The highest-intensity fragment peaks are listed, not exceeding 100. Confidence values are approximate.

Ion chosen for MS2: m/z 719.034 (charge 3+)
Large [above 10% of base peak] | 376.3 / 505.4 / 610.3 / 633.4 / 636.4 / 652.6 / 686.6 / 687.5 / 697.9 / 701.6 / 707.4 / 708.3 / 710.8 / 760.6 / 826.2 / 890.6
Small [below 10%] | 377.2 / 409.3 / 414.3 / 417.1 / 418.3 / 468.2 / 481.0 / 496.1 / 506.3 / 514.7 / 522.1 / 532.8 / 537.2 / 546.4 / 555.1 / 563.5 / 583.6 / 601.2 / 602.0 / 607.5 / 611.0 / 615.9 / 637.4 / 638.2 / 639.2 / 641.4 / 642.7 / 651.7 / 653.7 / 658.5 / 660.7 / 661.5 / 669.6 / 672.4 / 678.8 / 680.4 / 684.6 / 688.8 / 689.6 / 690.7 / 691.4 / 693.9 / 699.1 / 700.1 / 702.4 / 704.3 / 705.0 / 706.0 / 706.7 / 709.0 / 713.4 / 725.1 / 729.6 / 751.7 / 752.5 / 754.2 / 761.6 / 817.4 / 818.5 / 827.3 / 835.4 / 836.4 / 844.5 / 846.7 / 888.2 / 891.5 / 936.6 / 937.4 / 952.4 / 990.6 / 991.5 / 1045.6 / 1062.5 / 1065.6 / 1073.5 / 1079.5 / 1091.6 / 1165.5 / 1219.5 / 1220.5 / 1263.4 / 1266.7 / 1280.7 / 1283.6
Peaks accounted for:
- 376.3: y(1)
- 377.2: y(1)+i
- 505.4: y(2)
- 506.3: y(2)+i
- 601.2: b(8)-H2O²⁺
- 610.3: b(8)²⁺
- 636.4: y(3)
- 637.4: y(3)+i
- 680.4: b(4)
- 707.4: y(4)
- 708.3: y(4)+i
- 760.6: b(11)²⁺
- 826.2: b(12)²⁺
- 835.4: y(5)
- 836.4: y(5)+i
- 890.6: b(13)²⁺
- 936.6: y(6)
- 937.4: y(6)+i
- 990.6: b(6)
- 991.5: b(6)+i
- 1091.6: b(7)
- 1219.5: b(8)
Assignment: [+229.1629]-THPDFYTQTQAMEK[+229.1629]
Posterior probability: 99%
Elemental formula: C90[13C]8H149N21[15N]2O29S | Bonds covered: 9 of 13 | Protein's organism: Homo sapiens | Order taken from the database: T1-D4, F5-Y6

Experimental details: Material from Homo sapiens was analysed. Sample details: fraction: 2. Proteolysis: trypsin. Acquired on Orbitrap Fusion Lumos with CID. Expect fragment mass errors of up to 0.5 m/z.